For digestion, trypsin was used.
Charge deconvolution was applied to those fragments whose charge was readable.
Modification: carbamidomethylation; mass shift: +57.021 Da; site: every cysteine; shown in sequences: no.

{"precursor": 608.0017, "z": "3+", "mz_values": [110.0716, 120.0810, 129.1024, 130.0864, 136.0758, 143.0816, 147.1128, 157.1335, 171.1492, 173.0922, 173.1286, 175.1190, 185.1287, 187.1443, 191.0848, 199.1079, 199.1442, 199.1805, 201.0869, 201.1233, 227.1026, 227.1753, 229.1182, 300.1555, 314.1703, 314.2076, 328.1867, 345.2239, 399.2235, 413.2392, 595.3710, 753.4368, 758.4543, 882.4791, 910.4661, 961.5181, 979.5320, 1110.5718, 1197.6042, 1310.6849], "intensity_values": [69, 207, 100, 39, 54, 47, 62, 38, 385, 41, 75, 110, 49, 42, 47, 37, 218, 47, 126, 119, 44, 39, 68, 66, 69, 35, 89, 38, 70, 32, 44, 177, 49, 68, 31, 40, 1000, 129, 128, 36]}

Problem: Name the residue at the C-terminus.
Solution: R = arginine.

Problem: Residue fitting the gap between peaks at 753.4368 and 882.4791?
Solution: The distance between the peaks is 129.0423, which fits the residue mass of glutamate (E), 129.0426.

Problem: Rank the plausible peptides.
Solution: VVEAILSMPEGTHLAVR (confident, 99%)

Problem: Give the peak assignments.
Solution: 175.1190 is y1, 345.2239 is y3, 595.3710 is y5, 753.4368 is y7, 882.4791 is y8, 979.5320 is y9, 1110.5718 is y10, 1197.6042 is y11, 1310.6849 is y12, 199.1442 is b2, 328.1867 is b3, 399.2235 is b4, 961.5181 is y9-18, 171.1492 is a2, 157.1335 is int AI-28, 173.0922 is int EA-28, 173.1286 is int LS-28, 185.1287 is int AI, 199.1079 is int PE-28, 199.1805 is int IL-28, 201.0869 is int EA, 201.1233 is int LS, 227.1026 is int PE, 227.1753 is int IL, 229.1182 is int VE, 300.1555 is int VEA, 314.1703 is int EAI, 314.2076 is int ILS, 413.2392 is int VEAI, 110.0716 is imm H